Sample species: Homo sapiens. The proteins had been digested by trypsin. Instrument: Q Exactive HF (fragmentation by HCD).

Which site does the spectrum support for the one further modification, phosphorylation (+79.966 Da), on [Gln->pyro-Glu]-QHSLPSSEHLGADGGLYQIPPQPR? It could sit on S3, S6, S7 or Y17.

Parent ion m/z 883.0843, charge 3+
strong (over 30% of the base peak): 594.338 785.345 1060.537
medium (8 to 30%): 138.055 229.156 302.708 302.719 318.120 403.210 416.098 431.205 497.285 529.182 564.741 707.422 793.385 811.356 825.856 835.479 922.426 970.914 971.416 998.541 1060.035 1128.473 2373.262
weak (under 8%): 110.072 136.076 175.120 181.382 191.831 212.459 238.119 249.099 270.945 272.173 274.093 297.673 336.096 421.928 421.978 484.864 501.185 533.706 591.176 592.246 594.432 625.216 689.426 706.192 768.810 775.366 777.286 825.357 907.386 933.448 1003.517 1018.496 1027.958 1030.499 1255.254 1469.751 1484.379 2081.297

The modification lies on S3, hence [Gln->pyro-Glu]-QHS[Phospho]LPSSEHLGADGGLYQIPPQPR. Ion evidence (b3 at 416.098, b4 at 529.182 and y20(2+) at 1060.035) fits S3, not S6. For b3 at 416.098, b4 at 529.182 and y20(2+) at 1060.035, S3 gives a match and placement on S7 gives none. Fits S3, not Y17: b4 at 529.182, y8 at 998.541 and y20(2+) at 1060.035.

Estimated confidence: 99%
What each peak is: y5 at 594.338, b4-98 at 431.205, b18(2+)+i at 971.416, y7 at 835.479, y8 at 998.541, b4 at 529.182, y20(2+) at 1060.035, b18(2+) at 970.914, b16(2+)+i at 825.856, b3 at 416.098, y4 at 497.285, y6 at 707.422, b3-98 at 318.120, y2 at 272.173, y1 at 175.120, y5(2+) at 297.673, b16(2+) at 825.357, b2 at 249.099, b15(2+) at 768.810, a4 at 501.185, b9(2+) at 533.706, imm(H) at 110.072, imm(Y) at 136.076